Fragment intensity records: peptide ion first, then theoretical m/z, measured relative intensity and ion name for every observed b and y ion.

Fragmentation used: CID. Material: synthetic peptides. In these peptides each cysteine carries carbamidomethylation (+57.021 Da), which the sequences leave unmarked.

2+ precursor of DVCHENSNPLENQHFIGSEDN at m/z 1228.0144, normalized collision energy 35
375.1333	4	b3
464.1623	4	y4
512.1922	64	b4
521.1838	40	y5
580.7520	2	y10^2
634.2679	82	y6
641.2348	155	b5
645.2733	11	y11^2
648.2697	8	b11^2
750.3417	9	y13^2
755.2777	148	b6
769.3204	27	b13^2
781.3363	120	y7
807.3632	12	y14^2
837.8499	97	b14^2
842.3098	86	b7
850.8792	13	y15^2
911.3841	280	b15^2
918.3952	162	y8
956.3527	489	b8
967.9261	595	b16^2
996.4369	160	b17^2
1039.9529	77	b18^2
1040.9514	167	y18^2
1046.4537	66	y9
1053.4054	33	b9
1104.4741	262	b19^2
1120.9667	163	y19^2
1160.4967	317	y10
1161.9877	999	b20^2
1166.4895	224	b10
1170.5010	420	y20^2
1289.5393	73	y11
1295.5321	441	b11
1402.6233	20	y12
1409.5751	124	b12
1499.6761	419	y13
1537.6335	208	b13
1613.7190	64	y14
1674.6925	188	b14
1700.7511	47	y15
1814.7939	97	y16
1821.7609	124	b15
1934.8450	72	b16
1943.8365	33	y17
1991.8665	6	b17

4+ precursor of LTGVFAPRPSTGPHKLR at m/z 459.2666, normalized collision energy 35
139.4375	1	y3^3
175.1190	1	y1
185.1238	1	y4^3
208.6526	1	y3^2
215.1390	46	b2
270.1645	1	y7^3
272.1605	1	b3
288.2030	1	y2
299.1751	1	y8^3
325.7085	2	y5^2
354.2192	1	y6^2
371.2289	8	b4
383.5598	1	y10^3
404.7430	1	y7^2
415.9107	17	y11^3
416.2980	17	y3
421.7478	1	b8^2
439.5897	40	y12^3
448.2591	4	y8^2
470.2742	1	b9^2
473.5895	1	b14^3
488.6125	155	y13^3
496.7854	1	y9^2
513.7902	1	b10^2
516.2878	1	b15^3
518.2973	1	b5
521.6353	24	y14^3
540.6425	999	y15^3
553.3569	1	y4
574.3250	244	y16^3
574.8360	244	y10^2
589.3344	1	b6
592.8248	1	b12^2
623.3624	16	y11^2
650.4097	1	y5
658.8809	9	y12^2
707.4311	1	y6
732.4152	21	y13^2
773.9281	1	b15^2
781.9493	1	y14^2
830.4701	1	b16^2
992.5636	1	y9

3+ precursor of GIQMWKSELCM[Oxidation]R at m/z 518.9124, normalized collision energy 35
161.5808	1	y2^2
171.1128	66	b2
175.1190	5	y1
241.5961	7	y3^2
298.1382	33	y4^2
299.1714	137	b3
322.1544	14	y2
362.6595	7	y5^2
372.6967	28	b6^2
406.1755	33	y6^2
416.2127	20	b7^2
430.2119	49	b4
470.2230	70	y7^2
480.7340	83	b8^2
482.1850	125	y3
537.2761	53	b9^2
563.2626	305	y8^2
595.2690	90	y4
616.2912	46	b5
617.2914	27	b10^2
628.7828	712	y9^2
690.8091	5	b11^2
692.8121	999	y10^2
724.3116	16	y5
744.3862	10	b6
749.3542	3	y11^2
811.3437	47	y6
831.4182	7	b7
939.4387	2	y7
960.4608	15	b8
1073.5448	3	b9
1125.5179	1	y8

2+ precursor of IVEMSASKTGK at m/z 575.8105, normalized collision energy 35
204.1343	16	y2
213.1598	267	b2
296.1767	7	y6^2
305.1819	88	y3
342.2024	238	b3
405.2129	73	y8^2
423.7231	29	b8^2
433.2769	38	y4
469.7342	714	y9^2
473.2428	33	b4
474.2469	92	b9^2
502.7577	146	b10^2
519.2684	362	y10^2
520.3090	224	y5
560.2748	183	b5
591.3461	272	y6
631.3120	44	b6
678.3781	502	y7
718.3440	43	b7
809.4186	445	y8
846.4390	71	b8
938.4612	999	y9
947.4866	38	b9
1004.5081	186	b10
1037.5295	43	y10

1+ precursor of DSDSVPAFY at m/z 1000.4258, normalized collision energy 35
318.0932	1	b3
329.1496	89	y2
400.1867	5	y3
405.1252	1	b4
497.2395	999	y4
504.1936	19	b5
596.3079	13	y5
601.2464	5	b6
672.2835	40	b7
683.3399	5	y6
798.3668	6	y7
819.3519	223	b8
885.3989	1	y8